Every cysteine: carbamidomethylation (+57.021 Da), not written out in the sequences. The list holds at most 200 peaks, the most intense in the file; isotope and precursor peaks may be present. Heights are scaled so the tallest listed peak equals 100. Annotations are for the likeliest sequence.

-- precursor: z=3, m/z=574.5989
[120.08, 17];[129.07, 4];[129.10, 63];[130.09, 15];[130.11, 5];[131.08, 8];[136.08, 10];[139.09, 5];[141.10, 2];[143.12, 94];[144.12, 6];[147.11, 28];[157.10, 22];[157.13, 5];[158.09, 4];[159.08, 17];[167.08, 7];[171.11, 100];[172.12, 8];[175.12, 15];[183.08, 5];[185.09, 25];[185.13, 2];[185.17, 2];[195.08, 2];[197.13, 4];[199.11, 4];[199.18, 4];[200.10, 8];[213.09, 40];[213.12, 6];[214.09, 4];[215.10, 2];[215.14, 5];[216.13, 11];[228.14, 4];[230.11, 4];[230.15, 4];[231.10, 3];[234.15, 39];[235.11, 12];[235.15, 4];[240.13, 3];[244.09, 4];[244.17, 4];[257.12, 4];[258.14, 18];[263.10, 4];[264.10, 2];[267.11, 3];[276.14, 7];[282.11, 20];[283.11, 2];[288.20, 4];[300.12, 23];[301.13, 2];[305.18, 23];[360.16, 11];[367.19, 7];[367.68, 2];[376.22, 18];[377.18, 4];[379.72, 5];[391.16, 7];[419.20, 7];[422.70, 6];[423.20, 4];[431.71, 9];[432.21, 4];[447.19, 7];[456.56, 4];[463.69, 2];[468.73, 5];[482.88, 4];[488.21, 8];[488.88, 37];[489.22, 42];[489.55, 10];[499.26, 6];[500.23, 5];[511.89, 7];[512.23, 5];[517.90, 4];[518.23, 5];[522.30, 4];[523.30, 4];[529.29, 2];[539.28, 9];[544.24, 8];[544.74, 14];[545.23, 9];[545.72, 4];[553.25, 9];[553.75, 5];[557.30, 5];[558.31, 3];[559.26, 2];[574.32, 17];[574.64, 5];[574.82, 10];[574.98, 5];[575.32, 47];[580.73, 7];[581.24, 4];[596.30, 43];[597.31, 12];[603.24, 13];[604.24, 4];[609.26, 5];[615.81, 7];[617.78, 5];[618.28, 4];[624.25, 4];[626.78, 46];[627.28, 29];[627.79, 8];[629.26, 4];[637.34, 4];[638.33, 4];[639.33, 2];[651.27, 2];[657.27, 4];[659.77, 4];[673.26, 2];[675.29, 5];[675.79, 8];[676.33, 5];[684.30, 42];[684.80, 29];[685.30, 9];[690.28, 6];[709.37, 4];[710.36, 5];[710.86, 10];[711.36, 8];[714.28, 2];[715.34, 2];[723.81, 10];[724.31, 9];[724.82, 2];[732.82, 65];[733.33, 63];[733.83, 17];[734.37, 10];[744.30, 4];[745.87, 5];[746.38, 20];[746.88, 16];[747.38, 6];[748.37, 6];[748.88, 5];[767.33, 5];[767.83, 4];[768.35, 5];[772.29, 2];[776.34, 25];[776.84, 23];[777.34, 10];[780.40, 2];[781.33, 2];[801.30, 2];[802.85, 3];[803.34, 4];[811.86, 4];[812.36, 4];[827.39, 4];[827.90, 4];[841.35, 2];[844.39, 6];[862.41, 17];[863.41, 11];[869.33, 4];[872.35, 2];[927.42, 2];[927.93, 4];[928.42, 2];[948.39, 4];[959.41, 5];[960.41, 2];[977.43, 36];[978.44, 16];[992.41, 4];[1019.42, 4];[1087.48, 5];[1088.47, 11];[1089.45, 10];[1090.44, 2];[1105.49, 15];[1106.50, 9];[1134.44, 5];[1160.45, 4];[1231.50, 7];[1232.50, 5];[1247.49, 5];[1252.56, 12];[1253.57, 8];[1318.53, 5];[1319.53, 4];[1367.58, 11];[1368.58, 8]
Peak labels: 147.11 -> y1; 234.15 -> y2; 305.18 -> y3; 376.22 -> y4; 539.28 -> y5; 596.30 -> y6; 367.19 -> y7^2; 862.41 -> y8; 431.71 -> y8^2; 977.43 -> y9; 489.22 -> y9^2; 1105.49 -> y10; 553.25 -> y10^2; 1252.56 -> y11; 626.78 -> y11^2; 1367.58 -> y12; 684.30 -> y12^2; 732.82 -> y13^2; 488.88 -> y13^3; 776.34 -> y14^2; 517.90 -> y14^3; 811.86 -> y15^2; 171.11 -> b2; 258.14 -> b3; 129.10 -> y1-H2O; 130.09 -> y1-NH3; 216.13 -> y2-H2O; 844.39 -> y8-H2O; 422.70 -> y8-H2O^2; 1087.48 -> y10-H2O; 1088.47 -> y10-NH3; 544.24 -> y10-H2O^2; 544.74 -> y10-NH3^2; 617.78 -> y11-H2O^2; 675.29 -> y12-H2O^2; 675.79 -> y12-NH3^2; 723.81 -> y13-H2O^2; 767.33 -> y14-H2O^2; 802.85 -> y15-H2O^2; 803.34 -> y15-NH3^2; 240.13 -> b3-H2O; 143.12 -> a2; 230.15 -> a3; 131.08 -> AS-CO internal; 157.10 -> SP-CO internal; 159.08 -> AS internal; 167.08 -> SP-H2O internal; 185.09 -> SP internal; 213.09 -> PD internal; 230.11 -> AAS internal; 235.11 -> YA internal; 244.09 -> QD internal; 263.10 -> DF internal; 267.11 -> EH internal; 276.14 -> FQ internal; 282.11 -> SPD-H2O internal; 300.12 -> SPD internal; 360.16 -> PDF internal; 391.16 -> DFQ internal; 447.19 -> SPDF internal; 488.21 -> PDFQ internal; 603.24 -> PDFQD internal; 120.08 -> immonium F; 136.08 -> immonium Y; 130.11 -> y1-H2O isotope; 144.12 -> a2 isotope; 172.12 -> b2 isotope; 214.09 -> PD internal isotope; 235.15 -> y2 isotope; 283.11 -> SPD-H2O internal isotope; 301.13 -> SPD internal isotope; 367.68 -> y7^2 isotope; 423.20 -> y8-H2O^2 isotope; 432.21 -> y8^2 isotope; 518.23 -> y14^3 isotope; 553.75 -> y10^2 isotope; 597.31 -> y6 isotope; 604.24 -> PDFQD internal isotope; 618.28 -> y11-H2O^2 isotope; 627.28 -> y11^2 isotope; 627.79 -> y11^2 2nd isotope; 684.80 -> y12^2 isotope; 685.30 -> y12^2 2nd isotope; 724.31 -> y13-H2O^2 isotope; 767.83 -> y14-H2O^2 isotope; 776.84 -> y14^2 isotope; 777.34 -> y14^2 2nd isotope; 812.36 -> y15^2 isotope; 863.41 -> y8 isotope; 978.44 -> y9 isotope; 1106.50 -> y10 isotope; 1253.57 -> y11 isotope; 1368.58 -> y12 isotope
Putative peptide: VASPDFQDEHGYAASK - confident, 99%
Modified residues: none
Molecular formula: C75H108N20O27
Precursor error: +3.2 ppm
Bond coverage: 15 of 15
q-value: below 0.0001
Observed mass: 1720.775 Da
Residues the ladder does not order: none

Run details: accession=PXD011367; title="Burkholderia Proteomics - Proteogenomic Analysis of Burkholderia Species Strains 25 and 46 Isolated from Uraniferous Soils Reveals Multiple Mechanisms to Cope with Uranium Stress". Taxonomy: Burkholderia sp. H5.7(2011). The sample: strain: SRS-46; genome: SAMN08567954; material: cells; treatment: untreated (no uranium); dose: 0 µM uranium; time: 1 day; medium: 4 M medium with 0.04% yeast extract. enzyme=trypsin. Source instrument: Q Exactive.